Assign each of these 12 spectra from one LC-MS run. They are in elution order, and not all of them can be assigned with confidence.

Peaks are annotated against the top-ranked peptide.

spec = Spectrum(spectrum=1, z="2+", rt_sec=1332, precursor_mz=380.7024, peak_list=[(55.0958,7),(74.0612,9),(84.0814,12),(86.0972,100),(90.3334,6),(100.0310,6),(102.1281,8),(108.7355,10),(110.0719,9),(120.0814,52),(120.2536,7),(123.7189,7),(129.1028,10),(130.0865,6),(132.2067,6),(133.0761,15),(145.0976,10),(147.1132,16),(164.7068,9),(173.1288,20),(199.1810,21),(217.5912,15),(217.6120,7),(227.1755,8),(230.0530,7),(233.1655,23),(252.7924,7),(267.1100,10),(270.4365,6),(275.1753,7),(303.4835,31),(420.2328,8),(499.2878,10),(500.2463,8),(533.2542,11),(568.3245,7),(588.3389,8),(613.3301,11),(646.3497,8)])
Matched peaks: none
Peptide matches: no peptide assigned

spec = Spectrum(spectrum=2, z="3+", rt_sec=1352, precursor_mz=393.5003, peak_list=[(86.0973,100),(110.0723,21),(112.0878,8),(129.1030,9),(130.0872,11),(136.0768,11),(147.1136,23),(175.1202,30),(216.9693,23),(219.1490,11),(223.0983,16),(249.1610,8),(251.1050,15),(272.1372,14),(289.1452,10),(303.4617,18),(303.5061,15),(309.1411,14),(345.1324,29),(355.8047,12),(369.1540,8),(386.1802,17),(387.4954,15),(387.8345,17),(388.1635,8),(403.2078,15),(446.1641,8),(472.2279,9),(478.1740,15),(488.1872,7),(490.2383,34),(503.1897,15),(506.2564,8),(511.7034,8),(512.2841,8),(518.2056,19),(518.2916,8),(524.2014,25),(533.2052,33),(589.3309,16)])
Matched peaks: none
Peptide matches: unidentified

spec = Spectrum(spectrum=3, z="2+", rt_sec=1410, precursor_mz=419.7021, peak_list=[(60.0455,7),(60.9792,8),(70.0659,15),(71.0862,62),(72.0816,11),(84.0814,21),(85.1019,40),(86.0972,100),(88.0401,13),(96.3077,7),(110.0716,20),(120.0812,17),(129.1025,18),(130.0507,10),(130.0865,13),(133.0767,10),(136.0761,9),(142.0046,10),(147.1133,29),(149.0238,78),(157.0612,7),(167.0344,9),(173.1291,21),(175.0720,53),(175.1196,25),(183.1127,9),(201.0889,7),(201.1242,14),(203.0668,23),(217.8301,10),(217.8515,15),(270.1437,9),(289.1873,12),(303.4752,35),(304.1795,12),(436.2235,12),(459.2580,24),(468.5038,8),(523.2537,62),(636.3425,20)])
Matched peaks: [(147.1133, "y1+ +K"), (289.1873, "y3+ +AA"), (436.2235, "y4+ +M(+15.99)"), (523.2537, "y5+ +S"), (636.3425, "y6+ +L"), (203.0668, "b2+ +DS"), (129.1025, "y1-H2O+"), (130.0865, "y1-NH3+"), (201.1242, "y2-NH3+"), (459.2580, "y5-CH4SO+"), (88.0401, "a1+"), (175.0720, "a2+"), (60.0455, "imm(S)"), (84.0814, "imm(K-NH3)"), (86.0972, "imm(L/I)")]
Peptide matches:
1) DSLSM(+15.99)AAK (confidence 90%)
Precursor mass error: -0.7 ppm
Bond coverage: 5 of 7
Order not shown by the fragments: D1-S2

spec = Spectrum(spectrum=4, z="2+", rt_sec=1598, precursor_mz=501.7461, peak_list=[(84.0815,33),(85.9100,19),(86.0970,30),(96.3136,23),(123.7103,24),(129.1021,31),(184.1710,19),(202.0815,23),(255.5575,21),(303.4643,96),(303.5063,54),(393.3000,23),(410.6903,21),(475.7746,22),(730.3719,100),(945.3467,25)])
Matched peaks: [(730.3719, "y6+"), (202.0815, "b2+ +NS"), (86.0970, "imm(L/I)")]
Peptide matches:
1) NSAPESLER (confidence 60%)

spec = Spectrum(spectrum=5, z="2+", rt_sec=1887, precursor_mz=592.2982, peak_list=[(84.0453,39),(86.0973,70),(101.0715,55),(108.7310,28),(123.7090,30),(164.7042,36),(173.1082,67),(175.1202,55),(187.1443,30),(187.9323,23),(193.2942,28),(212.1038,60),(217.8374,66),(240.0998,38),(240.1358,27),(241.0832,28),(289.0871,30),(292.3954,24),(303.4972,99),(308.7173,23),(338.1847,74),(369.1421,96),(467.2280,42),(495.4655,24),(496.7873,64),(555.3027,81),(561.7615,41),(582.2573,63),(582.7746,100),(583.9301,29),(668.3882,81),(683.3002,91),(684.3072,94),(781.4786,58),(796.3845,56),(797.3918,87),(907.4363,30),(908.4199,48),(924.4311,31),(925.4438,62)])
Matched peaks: none
Peptide matches: unassigned

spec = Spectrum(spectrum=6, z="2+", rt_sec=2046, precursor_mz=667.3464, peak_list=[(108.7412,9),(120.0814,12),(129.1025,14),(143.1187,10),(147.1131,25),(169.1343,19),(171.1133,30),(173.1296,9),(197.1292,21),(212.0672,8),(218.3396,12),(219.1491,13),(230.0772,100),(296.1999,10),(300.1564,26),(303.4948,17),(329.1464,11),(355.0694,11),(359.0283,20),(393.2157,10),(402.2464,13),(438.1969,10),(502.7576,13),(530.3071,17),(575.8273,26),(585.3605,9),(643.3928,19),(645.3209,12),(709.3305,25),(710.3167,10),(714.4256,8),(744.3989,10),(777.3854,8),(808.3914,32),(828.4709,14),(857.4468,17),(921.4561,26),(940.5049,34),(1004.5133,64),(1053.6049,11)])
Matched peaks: [(147.1131, "y1+ +K"), (393.2157, "y3+ +VM(+15.99)"), (777.3854, "y8+"), (921.4561, "y10+ +GS"), (171.1133, "b2+ +LG"), (300.1564, "b3+ +E"), (129.1025, "y1-H2O+"), (857.4468, "y10-CH4SO+"), (143.1187, "a2+")]
Peptide matches:
1) LGELGSGNGGVVM(+15.99)K (confidence 75%)
2) VATSM(+15.99)NALQLNR (confidence 10%)
Another sequence also explains some of the peaks.

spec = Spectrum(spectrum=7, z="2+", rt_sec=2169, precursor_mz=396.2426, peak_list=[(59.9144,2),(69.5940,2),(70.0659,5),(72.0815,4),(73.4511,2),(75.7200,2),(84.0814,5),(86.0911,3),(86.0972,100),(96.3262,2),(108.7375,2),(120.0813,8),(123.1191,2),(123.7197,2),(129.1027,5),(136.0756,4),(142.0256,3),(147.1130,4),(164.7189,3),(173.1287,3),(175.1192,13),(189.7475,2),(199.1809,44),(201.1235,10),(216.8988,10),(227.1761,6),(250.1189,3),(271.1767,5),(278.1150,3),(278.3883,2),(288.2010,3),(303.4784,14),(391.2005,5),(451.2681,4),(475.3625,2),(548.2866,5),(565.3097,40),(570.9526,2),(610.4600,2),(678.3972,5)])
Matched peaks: none
Peptide matches: not identified

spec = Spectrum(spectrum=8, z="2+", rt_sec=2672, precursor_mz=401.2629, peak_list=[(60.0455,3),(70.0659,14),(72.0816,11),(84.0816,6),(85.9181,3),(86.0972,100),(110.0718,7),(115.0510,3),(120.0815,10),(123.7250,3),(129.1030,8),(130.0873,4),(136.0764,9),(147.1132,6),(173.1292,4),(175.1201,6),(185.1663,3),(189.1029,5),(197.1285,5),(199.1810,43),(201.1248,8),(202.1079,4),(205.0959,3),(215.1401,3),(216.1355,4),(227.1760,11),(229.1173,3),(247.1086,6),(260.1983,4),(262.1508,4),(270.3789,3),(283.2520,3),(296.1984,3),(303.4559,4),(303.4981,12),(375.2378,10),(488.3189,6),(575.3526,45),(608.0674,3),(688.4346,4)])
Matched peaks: [(175.1201, "y1+ +R"), (262.1508, "y2+ +S"), (375.2378, "y3+ +I"), (488.3189, "y4+ +L"), (575.3526, "y5+ +S"), (688.4346, "y6+ +L"), (227.1760, "b2+ +LL"), (296.1984, "b3-H2O+"), (199.1810, "a2+"), (173.1292, "internal LS-CO"), (201.1248, "internal LS"), (60.0455, "imm(S)"), (86.0972, "imm(L/I)")]
Peptide matches:
1) LLSLISR (confidence 70%)
2) LLSLLSR (confidence 25%)
The sequence fits with Ile and with Leu.

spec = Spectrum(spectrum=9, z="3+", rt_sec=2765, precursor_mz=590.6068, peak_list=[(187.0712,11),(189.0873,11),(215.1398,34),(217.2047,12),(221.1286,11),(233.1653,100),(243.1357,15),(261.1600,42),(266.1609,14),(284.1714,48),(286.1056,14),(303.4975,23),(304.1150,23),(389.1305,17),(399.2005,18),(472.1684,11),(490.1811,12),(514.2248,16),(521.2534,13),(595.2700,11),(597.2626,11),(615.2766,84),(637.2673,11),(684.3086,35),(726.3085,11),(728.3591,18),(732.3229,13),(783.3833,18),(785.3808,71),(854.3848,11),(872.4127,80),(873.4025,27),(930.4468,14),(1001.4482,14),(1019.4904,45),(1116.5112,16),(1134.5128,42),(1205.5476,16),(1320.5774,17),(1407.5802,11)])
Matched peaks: none
Peptide matches: unidentified

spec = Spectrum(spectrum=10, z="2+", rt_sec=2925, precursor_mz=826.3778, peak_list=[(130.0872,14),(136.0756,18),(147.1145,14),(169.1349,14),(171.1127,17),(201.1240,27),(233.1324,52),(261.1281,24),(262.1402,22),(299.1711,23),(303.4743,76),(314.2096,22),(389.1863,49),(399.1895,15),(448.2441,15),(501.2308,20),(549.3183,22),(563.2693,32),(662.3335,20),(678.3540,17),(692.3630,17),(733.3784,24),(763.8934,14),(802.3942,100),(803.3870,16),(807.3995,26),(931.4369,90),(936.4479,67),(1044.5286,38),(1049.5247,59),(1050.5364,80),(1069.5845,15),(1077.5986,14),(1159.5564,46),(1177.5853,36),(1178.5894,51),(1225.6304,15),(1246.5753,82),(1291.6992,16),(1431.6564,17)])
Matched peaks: none
Peptide matches: not identified

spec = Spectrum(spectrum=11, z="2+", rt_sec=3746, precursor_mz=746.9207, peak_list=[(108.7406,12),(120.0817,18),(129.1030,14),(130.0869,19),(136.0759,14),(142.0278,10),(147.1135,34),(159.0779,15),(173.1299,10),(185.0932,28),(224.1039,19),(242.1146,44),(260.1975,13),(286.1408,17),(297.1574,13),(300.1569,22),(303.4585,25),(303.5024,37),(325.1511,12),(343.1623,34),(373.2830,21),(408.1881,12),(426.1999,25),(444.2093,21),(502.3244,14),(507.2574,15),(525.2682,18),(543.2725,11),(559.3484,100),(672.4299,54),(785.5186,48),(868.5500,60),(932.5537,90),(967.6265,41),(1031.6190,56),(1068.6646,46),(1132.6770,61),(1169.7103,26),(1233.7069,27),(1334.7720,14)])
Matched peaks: none
Peptide matches: unknown

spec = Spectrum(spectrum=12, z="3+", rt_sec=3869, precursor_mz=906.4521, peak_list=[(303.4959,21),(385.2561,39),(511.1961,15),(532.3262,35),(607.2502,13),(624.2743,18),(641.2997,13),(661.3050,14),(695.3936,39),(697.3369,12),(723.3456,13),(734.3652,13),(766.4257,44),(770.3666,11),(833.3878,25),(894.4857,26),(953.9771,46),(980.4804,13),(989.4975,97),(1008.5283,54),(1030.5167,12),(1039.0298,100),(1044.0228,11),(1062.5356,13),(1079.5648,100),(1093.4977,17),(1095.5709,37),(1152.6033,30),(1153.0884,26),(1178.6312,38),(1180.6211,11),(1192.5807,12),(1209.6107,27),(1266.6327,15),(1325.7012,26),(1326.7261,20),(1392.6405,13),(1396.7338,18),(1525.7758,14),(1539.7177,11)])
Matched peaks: none
Peptide matches: unknown

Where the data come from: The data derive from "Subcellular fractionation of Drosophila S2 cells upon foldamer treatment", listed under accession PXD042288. The sample was taken from Drosophila melanogaster. The proteins underwent trypsin digestion. Spectra from Q Exactive HF, fragmentation method HCD.